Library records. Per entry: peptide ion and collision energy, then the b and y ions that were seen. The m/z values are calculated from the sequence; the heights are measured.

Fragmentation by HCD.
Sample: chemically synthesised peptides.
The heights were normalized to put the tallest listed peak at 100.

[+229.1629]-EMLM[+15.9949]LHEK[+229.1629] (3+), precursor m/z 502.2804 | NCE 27
321.6923 <71> "y3++", 359.2128 <4> "b1",
376.2757 <39> "y1", 378.2343 <16> "y4++",
451.7520 <4> "y5++", 490.2533 <9> "b2",
500.7615 <40> "b6++", 505.3183 <100> "y2",
508.2940 <2> "y6++", 565.2828 <18> "b7++",
573.8143 <3> "y7++", 603.3373 <21> "b3",
642.3773 <37> "y3", 750.3727 <24> "b4",
755.4613 <7> "y4", 863.4568 <17> "b5"

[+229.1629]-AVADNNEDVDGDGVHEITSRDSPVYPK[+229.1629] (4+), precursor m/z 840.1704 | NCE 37
237.1679 <7> "y2++", 301.2073 <24> "b1",
318.6996 <2> "y3++", 376.2757 <23> "y1",
400.2757 <39> "b2", 416.7601 <1> "y5++",
471.3128 <38> "b3", 473.3285 <100> "y2",
586.3398 <53> "b4", 586.6510 <16> "y13+++",
595.8402 <2> "y8++", 636.3918 <24> "y3",
638.6809 <3> "y15+++", 639.3562 <6> "y9++",
677.0233 <1> "y16+++", 689.8801 <20> "y10++",
696.0304 <7> "y17+++", 700.3827 <40> "b5",
734.3727 <3> "y18+++", 735.4603 <2> "y4",
746.4221 <33> "y11++", 767.3955 <3> "y19+++",
810.9434 <46> "y12++", 814.4257 <23> "b6",
832.5130 <9> "y5", 869.3975 <4> "b15++",
879.4728 <52> "y13++", 919.5450 <11> "y6",
929.0070 <4> "y14++", 933.9188 <3> "b16++",
943.4683 <12> "b7", 957.5178 <28> "y15++",
1015.0312 <5> "y16++", 1043.5420 <24> "y17++",
1058.4952 <42> "b8", 1101.0554 <21> "y18++",
1150.5896 <6> "y19++", 1157.5636 <7> "b9",
1208.1031 <7> "y20++", 1272.5906 <11> "b10",
1378.7528 <2> "y10", 1444.6389 <5> "b12",
1491.8369 <2> "y11", 1501.6604 <3> "b13",
1600.7289 <3> "b14", 1757.9384 <2> "y13"

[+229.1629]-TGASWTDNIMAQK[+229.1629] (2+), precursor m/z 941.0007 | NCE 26
331.2179 <19> "b1", 376.2757 <66> "y1",
459.2765 <26> "b3", 504.3343 <40> "y2",
546.3085 <16> "b4", 575.3714 <38> "y3",
706.4119 <44> "y4", 732.3878 <26> "b5",
833.4355 <19> "b6", 933.5389 <100> "y6",
948.4624 <81> "b7", 1048.5658 <19> "y7",
1062.5054 <14> "b8", 1149.6135 <14> "y8",
1175.5895 <29> "b9"

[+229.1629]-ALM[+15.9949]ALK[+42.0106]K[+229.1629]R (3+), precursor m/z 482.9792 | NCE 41
175.1190 <100> "y1", 266.6920 <11> "y2++",
301.2073 <82> "b1", 351.7448 <7> "y3++",
408.2869 <16> "y4++", 414.2914 <82> "b2",
443.8054 <50> "y5++", 532.3768 <5> "y2",
561.3268 <27> "b3", 632.3639 <26> "b4",
702.4824 <9> "y3", 815.5665 <8> "y4",
886.6036 <8> "y5"

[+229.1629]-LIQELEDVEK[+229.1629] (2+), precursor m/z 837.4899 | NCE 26
343.2543 <64> "b1", 376.2757 <54> "y1",
456.3383 <60> "b2", 505.3183 <27> "y2",
584.3969 <28> "b3", 604.3867 <100> "y3",
666.3665 <3> "y9++", 713.4395 <43> "b4",
719.4137 <33> "y4", 826.5236 <26> "b5",
848.4563 <26> "y5", 955.5662 <26> "b6",
961.5403 <38> "y6", 1070.5931 <79> "b7",
1090.5829 <27> "y7", 1169.6615 <17> "b8",
1218.6415 <43> "y8", 1298.7041 <32> "b9",
1331.7256 <39> "y9"

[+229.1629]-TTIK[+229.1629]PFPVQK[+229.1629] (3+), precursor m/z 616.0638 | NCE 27
331.2179 <6> "b1", 350.7314 <12> "y4++",
376.2757 <8> "y1", 432.2656 <3> "b2",
451.8074 <59> "b4++", 472.7920 <4> "y6++",
500.3338 <3> "b5++", 504.3343 <14> "y2",
545.3496 <6> "b3", 573.8680 <100> "b6++",
603.4027 <7> "y3", 622.3943 <3> "b7++",
651.4209 <13> "y7++", 671.9286 <20> "b8++",
700.4555 <47> "y4", 707.9630 <6> "y8++",
735.9579 <7> "b9++", 758.4868 <10> "y9++",
847.5239 <7> "y5", 902.6075 <4> "b4",
944.5767 <18> "y6", 1146.7288 <4> "b6"

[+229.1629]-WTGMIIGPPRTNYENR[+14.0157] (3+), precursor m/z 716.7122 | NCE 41
189.1346 <85> "y1", 303.1775 <72> "y2",
416.2495 <34> "b1", 517.2972 <10> "b2",
574.3187 <62> "b3", 580.7940 <7> "y9++",
595.2834 <6> "y4", 609.3047 <8> "y10++",
665.8467 <5> "y11++", 705.3591 <100> "b4",
709.3264 <10> "y5", 777.4266 <5> "b12++",
810.3741 <21> "y6", 816.4197 <10> "y14++",
818.4432 <59> "b5", 858.9583 <6> "b13++",
866.9436 <16> "y15++", 923.4796 <10> "b14++",
931.5273 <13> "b6", 980.5010 <5> "b15++",
988.5488 <18> "b7"

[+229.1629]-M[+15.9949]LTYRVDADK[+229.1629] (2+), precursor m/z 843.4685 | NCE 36
376.2757 <100> "y1", 377.2056 <4> "b1",
466.7718 <2> "y6++", 490.2897 <2> "b2",
491.3027 <6> "y2", 548.3034 <12> "y7++",
562.3398 <48> "y3", 562.8022 <2> "b7++",
591.3373 <2> "b3", 598.8273 <6> "y8++",
655.3693 <10> "y9++", 655.8342 <7> "b9++",
677.3668 <10> "y4", 754.4007 <2> "b4",
776.4351 <60> "y5", 932.5363 <2> "y6",
1095.5996 <3> "y7", 1124.5972 <6> "b7",
1196.6472 <4> "y8", 1309.7313 <4> "y9",
1310.6613 <12> "b9"

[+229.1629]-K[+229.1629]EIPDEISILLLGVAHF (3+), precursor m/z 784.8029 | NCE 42
166.0863 <1> "y1", 294.2177 <6> "b1++",
303.1452 <49> "y2", 358.7390 <56> "b2++",
374.1823 <13> "y3", 415.2810 <29> "b3++",
463.8074 <1> "b4++", 473.2507 <2> "y4",
521.3209 <70> "b5++", 530.2722 <7> "y5",
585.8422 <66> "b6++", 587.4281 <7> "b1",
642.3842 <42> "b7++", 643.3562 <8> "y6",
685.9002 <100> "b8++", 716.4707 <18> "b2",
742.4423 <32> "b9++", 756.4403 <2> "y7",
798.9843 <23> "b10++", 829.5547 <17> "b3",
855.5263 <2> "b11++", 1041.6345 <7> "b5",
1170.6770 <7> "b6", 1283.7611 <1> "b7",
1370.7932 <2> "b8", 1483.8772 <2> "b9"

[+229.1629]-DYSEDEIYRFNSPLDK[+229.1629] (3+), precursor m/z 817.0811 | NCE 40
345.1971 <42> "b1", 376.2757 <100> "y1",
491.3027 <17> "y2", 508.2605 <11> "b2",
595.2925 <8> "b3", 604.3867 <8> "y3",
684.8773 <3> "y9++", 700.8302 <6> "b9++",
701.4395 <28> "y4", 724.3351 <12> "b4",
741.4193 <4> "y10++", 788.4716 <13> "y5",
805.9406 <14> "y11++", 831.3859 <5> "b11++",
839.3621 <44> "b5", 863.4541 <5> "y12++",
874.9019 <3> "b12++", 902.5145 <8> "y6",
968.4047 <51> "b6", 971.4914 <4> "y14++",
1037.4838 <19> "b15++", 1049.5829 <13> "y7",
1053.0231 <9> "y15++", 1081.4886 <22> "b7",
1244.5520 <7> "b8"

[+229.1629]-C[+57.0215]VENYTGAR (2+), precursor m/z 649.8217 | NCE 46
175.1190 <69> "y1", 246.1561 <5> "y2",
303.1775 <15> "y3", 390.2009 <83> "b1",
404.2252 <14> "y4", 489.2693 <49> "b2",
567.2885 <12> "y5", 618.3119 <82> "b3",
681.3315 <31> "y6", 732.3548 <100> "b4",
810.3741 <13> "y7", 895.4181 <14> "b5",
909.4424 <13> "y8", 996.4658 <3> "b6",
1053.4873 <5> "b7"

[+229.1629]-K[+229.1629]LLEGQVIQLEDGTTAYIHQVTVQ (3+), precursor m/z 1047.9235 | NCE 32
147.0764 <14> "y1", 246.1448 <5> "y2",
294.2177 <1> "b1++", 347.1925 <4> "y3",
350.7597 <1> "b2++", 407.3018 <4> "b3++",
471.8231 <13> "b4++", 500.3338 <3> "b5++",
564.3631 <61> "b6++", 574.3195 <2> "y5",
587.4281 <5> "b1", 613.8973 <100> "b7++",
670.4393 <77> "b8++", 700.5121 <2> "b2",
711.3784 <16> "y6", 734.4686 <94> "b9++",
791.0106 <30> "b10++", 813.5963 <3> "b3",
824.4625 <5> "y7", 855.5319 <20> "b11++",
913.0454 <23> "b12++", 941.5562 <5> "b13++",
942.6389 <4> "b4", 987.5258 <5> "y8",
992.0800 <8> "b14++", 1042.6038 <10> "b15++",
1058.5629 <3> "y9", 1078.1223 <8> "b16++",
1127.7189 <9> "b6", 1159.6541 <10> "b17++",
1216.1960 <6> "b18++", 1226.7872 <13> "b7",
1284.7255 <3> "b19++", 1317.6797 <5> "y12",
1339.8713 <9> "b8", 1348.7548 <1> "b20++",
1398.2891 <1> "b21++", 1432.7067 <3> "y13",
1467.9299 <3> "b9", 1561.7493 <4> "y14",
1674.8334 <2> "y15"

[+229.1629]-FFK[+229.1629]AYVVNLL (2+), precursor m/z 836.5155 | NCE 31
245.1860 <4> "y2", 359.2289 <1> "y3",
377.2386 <5> "b1", 524.3070 <2> "b2",
558.3363 <39> "b5++", 607.8705 <52> "b6++",
657.4047 <53> "b7++", 714.4262 <100> "b8++",
770.9683 <36> "b9++", 881.5649 <2> "b3",
952.6021 <3> "b4", 1115.6654 <5> "b5",
1214.7338 <6> "b6", 1295.7925 <1> "y9",
1313.8022 <4> "b7", 1427.8451 <1> "b8"